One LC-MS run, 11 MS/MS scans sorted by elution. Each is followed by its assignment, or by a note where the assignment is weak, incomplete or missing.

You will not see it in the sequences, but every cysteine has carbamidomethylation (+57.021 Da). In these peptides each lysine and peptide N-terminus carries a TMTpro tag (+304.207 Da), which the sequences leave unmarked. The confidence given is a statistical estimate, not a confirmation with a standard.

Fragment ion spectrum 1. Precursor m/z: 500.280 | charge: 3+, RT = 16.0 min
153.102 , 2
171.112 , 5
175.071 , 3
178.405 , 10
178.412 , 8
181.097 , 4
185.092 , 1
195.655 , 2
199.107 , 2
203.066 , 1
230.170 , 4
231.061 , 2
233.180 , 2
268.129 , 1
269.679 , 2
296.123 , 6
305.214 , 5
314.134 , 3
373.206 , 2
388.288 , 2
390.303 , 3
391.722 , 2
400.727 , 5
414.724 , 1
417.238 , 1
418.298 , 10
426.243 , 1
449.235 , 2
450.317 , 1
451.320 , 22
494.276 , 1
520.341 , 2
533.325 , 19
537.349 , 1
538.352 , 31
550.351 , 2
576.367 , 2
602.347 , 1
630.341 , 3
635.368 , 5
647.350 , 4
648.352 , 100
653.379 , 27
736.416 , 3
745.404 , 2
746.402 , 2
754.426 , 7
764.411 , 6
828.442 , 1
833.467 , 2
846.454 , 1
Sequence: IDDPTDSK, 99%
Elemental formula: C52[13C]14H109N11[15N]4O23; Measured neutral mass: 1497.818 Da
Annotated peaks:
451.320  y1
538.352  y2
269.679  y2^2
653.379  y3
754.426  y4
426.243  y5^2
418.298  b1
533.325  b2
648.352  b3
745.404  b4
846.454  b5
520.341  y2-H2O
635.368  y3-H2O
736.416  y4-H2O
833.467  y5-H2O
417.238  y5-H2O^2
630.341  b3-H2O
828.442  b5-H2O
390.303  a1
494.276  parent-H2O^3
171.112  int(PT-CO)
175.071  int(DS-CO)
181.097  int(PT-H2O)
199.107  int(PT)
203.066  int(DS)
231.061  int(DD)
296.123  int(DPT-H2O)
314.134  int(DPT)
305.214  tag ion

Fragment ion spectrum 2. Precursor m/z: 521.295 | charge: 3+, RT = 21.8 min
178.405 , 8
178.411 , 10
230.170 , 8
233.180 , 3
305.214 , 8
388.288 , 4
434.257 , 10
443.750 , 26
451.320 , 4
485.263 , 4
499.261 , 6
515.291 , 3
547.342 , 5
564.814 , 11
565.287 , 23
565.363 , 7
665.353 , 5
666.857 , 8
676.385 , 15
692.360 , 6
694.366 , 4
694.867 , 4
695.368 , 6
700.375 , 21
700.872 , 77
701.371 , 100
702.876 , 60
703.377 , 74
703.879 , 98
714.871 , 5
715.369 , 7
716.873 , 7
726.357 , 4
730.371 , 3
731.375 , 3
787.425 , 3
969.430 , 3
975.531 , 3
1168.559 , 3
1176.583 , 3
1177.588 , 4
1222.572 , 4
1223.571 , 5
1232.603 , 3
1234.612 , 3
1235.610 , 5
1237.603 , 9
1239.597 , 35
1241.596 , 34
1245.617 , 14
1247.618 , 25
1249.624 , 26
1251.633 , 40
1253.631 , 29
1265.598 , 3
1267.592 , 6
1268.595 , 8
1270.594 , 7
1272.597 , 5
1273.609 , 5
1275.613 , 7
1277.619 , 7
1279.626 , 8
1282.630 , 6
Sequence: ELEVAEGGK plus a sodium ion in place of a proton (+21.982 Da), site not determined, 40%
Measured neutral mass: 1560.863 Da
Annotated peaks:
451.320  y1
565.363  y3
787.425  y5
443.750  y6^2
564.814  y8^2
434.257  b1
547.342  b2
676.385  b3
515.291  parent-H2O^3
305.214  tag ion

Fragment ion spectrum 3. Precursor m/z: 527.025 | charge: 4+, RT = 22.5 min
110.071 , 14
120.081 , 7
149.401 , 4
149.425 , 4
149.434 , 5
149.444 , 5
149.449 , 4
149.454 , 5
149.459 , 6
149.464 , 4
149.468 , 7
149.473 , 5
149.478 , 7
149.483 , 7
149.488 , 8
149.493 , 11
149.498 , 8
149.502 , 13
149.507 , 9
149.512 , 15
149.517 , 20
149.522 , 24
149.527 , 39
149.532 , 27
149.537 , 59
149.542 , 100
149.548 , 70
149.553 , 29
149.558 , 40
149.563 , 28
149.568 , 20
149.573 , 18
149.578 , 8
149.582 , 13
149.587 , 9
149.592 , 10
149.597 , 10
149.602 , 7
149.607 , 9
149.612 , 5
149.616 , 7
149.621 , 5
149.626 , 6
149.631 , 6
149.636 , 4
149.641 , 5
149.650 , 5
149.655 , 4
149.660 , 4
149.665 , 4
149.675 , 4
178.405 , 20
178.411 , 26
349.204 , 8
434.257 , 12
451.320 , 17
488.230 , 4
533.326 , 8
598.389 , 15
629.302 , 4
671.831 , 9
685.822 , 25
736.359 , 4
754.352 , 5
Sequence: EVTEEDLNNHFK with a sodium ion in place of a proton (+21.982 Da); the site is not settled, 40%
Measured neutral mass: 2104.071 Da
Annotated peaks:
451.320  y1
598.389  y2
736.359  y9^2
434.257  b1
533.326  b2
754.352  b10^2
110.071  imm(H)
120.081  imm(F)

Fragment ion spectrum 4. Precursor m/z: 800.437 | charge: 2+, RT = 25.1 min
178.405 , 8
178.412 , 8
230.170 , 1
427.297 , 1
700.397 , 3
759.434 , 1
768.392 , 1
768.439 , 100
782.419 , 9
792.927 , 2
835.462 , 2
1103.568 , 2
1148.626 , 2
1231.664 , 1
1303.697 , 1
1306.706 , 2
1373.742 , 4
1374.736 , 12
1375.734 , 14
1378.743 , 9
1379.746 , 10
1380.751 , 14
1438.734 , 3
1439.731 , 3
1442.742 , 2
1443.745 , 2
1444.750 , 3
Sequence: M(+15.99)AIESAGFK, carrying a sodium ion in place of a proton (+21.982 Da) at an undetermined site, 40%
Measured neutral mass: 1598.859 Da
Annotated peaks:
1148.626  y8
768.439  parent-CH4SO^2

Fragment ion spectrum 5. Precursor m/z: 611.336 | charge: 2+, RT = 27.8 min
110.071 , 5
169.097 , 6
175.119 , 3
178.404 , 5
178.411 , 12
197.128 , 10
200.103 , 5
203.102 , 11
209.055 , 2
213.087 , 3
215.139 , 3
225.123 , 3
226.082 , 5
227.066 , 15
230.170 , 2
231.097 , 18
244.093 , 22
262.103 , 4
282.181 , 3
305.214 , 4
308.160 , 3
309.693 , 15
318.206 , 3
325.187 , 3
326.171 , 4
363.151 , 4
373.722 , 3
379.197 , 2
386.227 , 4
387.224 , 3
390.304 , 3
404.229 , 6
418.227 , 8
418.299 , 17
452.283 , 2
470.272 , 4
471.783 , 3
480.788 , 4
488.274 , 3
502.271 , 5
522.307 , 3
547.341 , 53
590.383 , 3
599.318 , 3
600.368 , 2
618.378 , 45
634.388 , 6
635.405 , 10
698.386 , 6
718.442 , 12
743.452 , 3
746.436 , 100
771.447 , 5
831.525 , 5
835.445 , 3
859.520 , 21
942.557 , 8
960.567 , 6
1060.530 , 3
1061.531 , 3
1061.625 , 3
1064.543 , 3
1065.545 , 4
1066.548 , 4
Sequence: LEAQLTEN, 99%
Elemental formula: C46[13C]7H89N11[15N]2O19; Measured neutral mass: 1220.657 Da; Termini: one end was not made by the enzyme
Annotated peaks:
262.103  y2
363.151  y3
418.299  b1
547.341  b2
618.378  b3
746.436  b4
859.520  b5
960.567  b6
244.093  y2-H2O
600.368  b3-H2O
942.557  b6-H2O
390.304  a1
590.383  a3
718.442  a4
831.525  a5
197.128  int(LT-H2O)
200.103  int(AQ)
203.102  int(TE-CO)
213.087  int(TE-H2O)
215.139  int(LT)
231.097  int(TE)
305.214  tag ion

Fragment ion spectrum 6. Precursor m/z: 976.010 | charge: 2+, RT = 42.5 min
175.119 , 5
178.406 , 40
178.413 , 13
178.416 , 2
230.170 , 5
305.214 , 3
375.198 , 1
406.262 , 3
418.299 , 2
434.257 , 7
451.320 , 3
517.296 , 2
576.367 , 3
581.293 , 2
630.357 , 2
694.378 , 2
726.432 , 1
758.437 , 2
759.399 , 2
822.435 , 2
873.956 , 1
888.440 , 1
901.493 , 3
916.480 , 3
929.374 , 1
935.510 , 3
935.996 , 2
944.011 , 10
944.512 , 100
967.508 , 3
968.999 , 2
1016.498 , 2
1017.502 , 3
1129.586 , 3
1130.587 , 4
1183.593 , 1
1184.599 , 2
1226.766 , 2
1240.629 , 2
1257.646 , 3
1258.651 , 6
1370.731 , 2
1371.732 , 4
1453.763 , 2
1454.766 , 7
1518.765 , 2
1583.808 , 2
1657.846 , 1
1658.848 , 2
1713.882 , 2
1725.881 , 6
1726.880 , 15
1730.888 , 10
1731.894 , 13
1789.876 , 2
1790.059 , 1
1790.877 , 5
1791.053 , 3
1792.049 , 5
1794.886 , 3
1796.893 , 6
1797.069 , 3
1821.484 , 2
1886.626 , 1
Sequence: EM(+15.99)IQLQEELAAAER, 90%
Elemental formula: C76[13C]7H140N20[15N]2O29S; Measured neutral mass: 1950.005 Da; Termini: one end was not made by the enzyme
Annotated peaks:
175.119  y1
375.198  y3
630.357  y6
759.399  y7
888.440  y8
1016.498  y9
1129.586  y10
1257.646  y11
1370.731  y12
434.257  b1
581.293  b2
694.378  b3
822.435  b4
935.510  b5
1240.629  y11-NH3
1453.763  y13-CH4SO
517.296  b2-CH4SO
758.437  b4-CH4SO
406.262  a1
944.011  parent-CH4SO^2
305.214  tag ion
1130.587  y10 iso1
1371.732  y12 iso1

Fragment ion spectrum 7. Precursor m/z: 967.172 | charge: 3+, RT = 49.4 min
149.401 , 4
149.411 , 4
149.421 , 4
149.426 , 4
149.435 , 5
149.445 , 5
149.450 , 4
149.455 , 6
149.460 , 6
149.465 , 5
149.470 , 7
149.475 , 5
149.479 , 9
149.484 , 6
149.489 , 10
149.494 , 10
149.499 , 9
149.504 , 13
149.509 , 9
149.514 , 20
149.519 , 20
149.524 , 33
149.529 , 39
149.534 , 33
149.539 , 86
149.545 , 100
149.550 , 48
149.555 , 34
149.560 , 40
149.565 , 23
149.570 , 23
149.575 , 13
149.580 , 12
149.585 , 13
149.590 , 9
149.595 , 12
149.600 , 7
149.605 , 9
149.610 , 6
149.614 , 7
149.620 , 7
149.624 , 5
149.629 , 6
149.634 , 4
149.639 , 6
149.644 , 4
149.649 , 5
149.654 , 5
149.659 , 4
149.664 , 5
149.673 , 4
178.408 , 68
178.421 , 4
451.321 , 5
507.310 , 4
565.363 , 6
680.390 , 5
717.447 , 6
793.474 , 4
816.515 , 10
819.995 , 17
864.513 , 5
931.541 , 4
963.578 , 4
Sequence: TTPLVDGEDESSSGASVVAIDNK, 90%
Elemental formula: C110[13C]14H205N27[15N]4O47; Measured neutral mass: 2898.494 Da; Termini: one end was not made by the enzyme
Annotated peaks:
451.321  y1
565.363  y2
680.390  y3
793.474  y4
864.513  y5
963.578  y6
507.310  b2
717.447  b4
816.515  b5
931.541  b6

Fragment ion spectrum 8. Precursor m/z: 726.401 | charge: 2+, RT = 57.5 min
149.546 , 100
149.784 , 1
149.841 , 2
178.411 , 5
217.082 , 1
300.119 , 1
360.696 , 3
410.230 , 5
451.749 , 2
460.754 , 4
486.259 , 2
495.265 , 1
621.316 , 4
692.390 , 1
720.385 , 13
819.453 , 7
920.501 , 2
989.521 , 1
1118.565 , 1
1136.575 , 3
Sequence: SDNVVTSELLA, 99%
Elemental formula: C56[13C]7H107N13[15N]2O23; Measured neutral mass: 1450.787 Da; Termini: one end was not made by the enzyme
Annotated peaks:
621.316  b3
720.385  b4
819.453  b5
920.501  b6
1136.575  b8
989.521  b7-H2O
1118.565  b8-H2O
692.390  a4

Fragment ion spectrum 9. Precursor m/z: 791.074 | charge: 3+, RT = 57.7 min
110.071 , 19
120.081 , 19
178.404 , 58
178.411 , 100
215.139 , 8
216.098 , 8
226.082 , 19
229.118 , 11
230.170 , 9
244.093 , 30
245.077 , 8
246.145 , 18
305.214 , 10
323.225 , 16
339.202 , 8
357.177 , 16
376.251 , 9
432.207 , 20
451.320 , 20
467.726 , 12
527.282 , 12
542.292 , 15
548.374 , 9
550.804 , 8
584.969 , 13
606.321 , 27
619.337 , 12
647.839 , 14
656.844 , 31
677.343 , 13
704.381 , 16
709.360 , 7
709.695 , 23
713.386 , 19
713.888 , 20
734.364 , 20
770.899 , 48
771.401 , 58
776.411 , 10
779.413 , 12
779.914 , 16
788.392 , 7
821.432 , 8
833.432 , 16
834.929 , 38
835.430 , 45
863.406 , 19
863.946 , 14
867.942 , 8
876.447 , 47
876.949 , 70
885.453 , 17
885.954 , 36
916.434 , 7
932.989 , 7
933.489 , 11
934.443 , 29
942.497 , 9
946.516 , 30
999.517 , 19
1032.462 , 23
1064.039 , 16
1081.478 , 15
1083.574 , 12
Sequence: EENVGLHQTLDQTLNELN, 99%
Elemental formula: C94[13C]7H164N26[15N]2O37; Measured neutral mass: 2370.200 Da; Termini: one end was not made by the enzyme
Annotated peaks:
246.145  y2
677.343  b3
776.411  b4
833.432  b5
946.516  b6
1083.574  b7
542.292  b7^2
606.321  b8^2
656.844  b9^2
713.386  b10^2
770.899  b11^2
834.929  b12^2
885.453  b13^2
229.118  y2-NH3
357.177  y3-H2O
647.839  b9-H2O^2
704.381  b10-H2O^2
876.447  b13-H2O^2
932.989  b14-H2O^2
933.489  b14-NH3^2
110.071  imm(H)
305.214  tag ion
713.888  b10^2 iso1
771.401  b11^2 iso1
835.430  b12^2 iso1
876.949  b13-H2O^2 iso1

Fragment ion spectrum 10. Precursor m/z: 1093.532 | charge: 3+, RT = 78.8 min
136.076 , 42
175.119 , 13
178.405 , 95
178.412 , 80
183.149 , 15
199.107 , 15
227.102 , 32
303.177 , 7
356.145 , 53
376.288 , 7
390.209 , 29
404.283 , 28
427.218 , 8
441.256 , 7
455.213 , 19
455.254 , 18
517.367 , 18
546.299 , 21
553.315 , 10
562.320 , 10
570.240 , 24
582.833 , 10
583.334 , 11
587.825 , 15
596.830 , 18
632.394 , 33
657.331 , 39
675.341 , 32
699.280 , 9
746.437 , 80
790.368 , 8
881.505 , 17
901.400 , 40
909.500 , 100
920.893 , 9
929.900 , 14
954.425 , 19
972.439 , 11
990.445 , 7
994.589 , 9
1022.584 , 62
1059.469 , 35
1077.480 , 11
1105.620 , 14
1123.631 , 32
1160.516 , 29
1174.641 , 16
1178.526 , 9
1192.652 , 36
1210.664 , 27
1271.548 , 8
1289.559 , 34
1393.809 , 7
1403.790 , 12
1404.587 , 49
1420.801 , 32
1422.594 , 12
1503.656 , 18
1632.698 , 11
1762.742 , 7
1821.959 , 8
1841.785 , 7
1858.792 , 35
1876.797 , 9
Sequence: no peptide assigned
Measured neutral mass: 3277.574 Da

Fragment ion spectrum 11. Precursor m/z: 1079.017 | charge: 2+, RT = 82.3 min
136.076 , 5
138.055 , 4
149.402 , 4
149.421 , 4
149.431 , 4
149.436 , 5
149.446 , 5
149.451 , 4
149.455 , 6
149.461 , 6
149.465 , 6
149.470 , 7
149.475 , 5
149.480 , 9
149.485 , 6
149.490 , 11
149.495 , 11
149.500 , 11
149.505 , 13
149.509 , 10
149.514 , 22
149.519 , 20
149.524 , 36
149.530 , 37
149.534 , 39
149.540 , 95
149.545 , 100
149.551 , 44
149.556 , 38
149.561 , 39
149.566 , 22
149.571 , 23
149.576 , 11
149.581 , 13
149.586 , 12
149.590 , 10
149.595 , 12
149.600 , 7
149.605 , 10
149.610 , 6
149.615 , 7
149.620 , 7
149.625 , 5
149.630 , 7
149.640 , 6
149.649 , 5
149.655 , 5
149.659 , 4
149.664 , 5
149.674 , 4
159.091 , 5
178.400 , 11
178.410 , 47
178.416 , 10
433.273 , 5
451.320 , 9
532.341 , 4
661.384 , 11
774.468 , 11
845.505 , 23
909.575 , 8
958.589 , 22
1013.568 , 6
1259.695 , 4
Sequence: QVELALWDTAGQEDYD, 30%
Measured neutral mass: 2156.019 Da
Annotated peaks:
433.273  b1
532.341  b2
661.384  b3
774.468  b4
845.505  b5
958.589  b6
1259.695  b8
136.076  imm(Y)
159.091  imm(W)

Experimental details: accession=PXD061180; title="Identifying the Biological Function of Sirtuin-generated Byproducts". Sample species: Homo sapiens. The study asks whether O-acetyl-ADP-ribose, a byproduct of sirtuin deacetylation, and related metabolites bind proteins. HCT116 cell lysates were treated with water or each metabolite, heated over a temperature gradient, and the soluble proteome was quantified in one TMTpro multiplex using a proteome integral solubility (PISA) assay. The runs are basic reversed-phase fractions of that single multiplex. Experimental condition: strain: HCT116; material: cell lysate; extract: soluble fraction after 48-58 °C heat gradient; multiplexed treatments: water control, O-acetyl-ADP-ribose, ADP-ribose, nicotinamide, NAD, AMP (1 mM each). Digestion protease: trypsin. Note that the data were acquired on Orbitrap Fusion Lumos with HCD fragmentation.